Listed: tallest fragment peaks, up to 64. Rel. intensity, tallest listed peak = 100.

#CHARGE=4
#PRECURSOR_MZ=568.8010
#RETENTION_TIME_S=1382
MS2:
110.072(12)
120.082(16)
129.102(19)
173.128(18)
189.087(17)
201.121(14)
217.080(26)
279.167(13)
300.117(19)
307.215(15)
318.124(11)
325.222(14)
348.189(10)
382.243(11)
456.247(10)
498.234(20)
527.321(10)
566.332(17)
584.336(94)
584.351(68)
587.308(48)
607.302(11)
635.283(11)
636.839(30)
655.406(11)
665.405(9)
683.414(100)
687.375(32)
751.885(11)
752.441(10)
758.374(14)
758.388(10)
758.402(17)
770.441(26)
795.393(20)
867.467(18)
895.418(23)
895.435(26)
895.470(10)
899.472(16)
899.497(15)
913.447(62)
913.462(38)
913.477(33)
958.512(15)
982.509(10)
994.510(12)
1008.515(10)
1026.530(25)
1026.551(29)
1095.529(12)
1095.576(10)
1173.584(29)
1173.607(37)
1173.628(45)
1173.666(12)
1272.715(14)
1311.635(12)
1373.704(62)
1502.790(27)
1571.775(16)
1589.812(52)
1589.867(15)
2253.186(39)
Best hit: KPVTTGVSETVFLPREDHLF
Probability: 99%
Lower-ranked matches: n/a
Formula: C104H162N26O31
Precursor mass error: -6.6 ppm
Share of listed intensity explained: 66%
Bonds covered: 11 of 19
Organism: Homo sapiens
Observed mass: 2271.175 Da
Marked peaks: 279.167 y2; 913.447 y7; 1026.530 y8; 1173.607 y9; 587.308 y9^2; 1272.715 y10; 636.839 y10^2; 1373.704 y11; 687.375 y11^2; 1502.790 y12; 751.885 y12^2; 1589.812 y13; 795.393 y13^2; 325.222 b3; 527.321 b5; 584.336 b6; 683.414 b7; 770.441 b8; 899.472 b9; 895.435 y7-H2O; 1008.515 y8-H2O; 1571.775 y13-H2O; 307.215 b3-H2O; 566.332 b6-H2O; 665.405 b7-H2O; 752.441 b8-H2O; 982.509 b10-H2O; 655.406 a7; 173.128 VT-CO internal; 189.087 SE-CO internal; 201.121 VT internal; 217.080 SE internal; 300.117 SET-H2O internal; 318.124 SET internal; 348.189 TVF internal; 456.247 PVTTG internal; 498.234 PRED internal; 635.283 PREDH internal; 110.072 immonium H; 120.082 immonium F

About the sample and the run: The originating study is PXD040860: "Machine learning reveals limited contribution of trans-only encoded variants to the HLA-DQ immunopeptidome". Organism: Homo sapiens. Sample conditions: run type: fraction series; strain: IHW09060; material: HLA-homozygous B lymphoblastoid cells; medium: RPMI with 15% fetal bovine serum and sodium pyruvate; extract: HLA-DQ-bound peptides (SPVL3 antibody affinity eluate); fraction: RP-HPLC fraction 24. Data were acquired on peptides that had not been treated with a protease. MS/MS acquired on TripleTOF 5600.